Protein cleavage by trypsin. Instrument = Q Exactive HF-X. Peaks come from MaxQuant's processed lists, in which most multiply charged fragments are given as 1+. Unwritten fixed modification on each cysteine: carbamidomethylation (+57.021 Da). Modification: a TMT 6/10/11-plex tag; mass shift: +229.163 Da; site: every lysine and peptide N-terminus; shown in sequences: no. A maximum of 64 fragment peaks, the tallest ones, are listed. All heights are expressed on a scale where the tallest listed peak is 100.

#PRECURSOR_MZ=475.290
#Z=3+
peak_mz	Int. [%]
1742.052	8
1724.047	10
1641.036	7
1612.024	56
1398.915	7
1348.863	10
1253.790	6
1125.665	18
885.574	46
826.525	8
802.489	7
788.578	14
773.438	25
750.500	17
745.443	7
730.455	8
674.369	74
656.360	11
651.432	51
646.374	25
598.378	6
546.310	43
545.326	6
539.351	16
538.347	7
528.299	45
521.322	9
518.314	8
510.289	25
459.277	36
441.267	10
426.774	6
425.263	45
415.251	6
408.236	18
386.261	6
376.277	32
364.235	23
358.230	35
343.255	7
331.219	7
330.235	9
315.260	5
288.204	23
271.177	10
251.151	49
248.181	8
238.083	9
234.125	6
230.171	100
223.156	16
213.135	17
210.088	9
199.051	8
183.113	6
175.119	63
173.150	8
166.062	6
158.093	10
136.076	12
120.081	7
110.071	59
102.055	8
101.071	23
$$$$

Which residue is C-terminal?
R, arginine.

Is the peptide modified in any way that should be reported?
Nope.

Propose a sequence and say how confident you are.
QTSQVILHLR
P(correct): 99%
Alternative assignments: none found

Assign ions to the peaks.
imm(Q) = 101.071; imm(H) = 110.071; y1-NH3 = 158.093; y1 = 175.119; y3(2+) = 213.135; int LH-CO = 223.156; tag ion = 230.171; int LH = 251.151; y2-NH3 = 271.177; y2 = 288.204; a1 = 330.235; b1 = 358.230; int ILH = 364.235; y3-NH3 = 408.236; y3 = 425.263; b2-H2O = 441.267; b2 = 459.277; a3 = 518.314; y4-NH3 = 521.322; b3-H2O = 528.299; y4 = 538.347; b3 = 546.310; a4 = 646.374; y5 = 651.432; b4-H2O = 656.360; b4 = 674.369; a5 = 745.443; y6 = 750.500; b5 = 773.438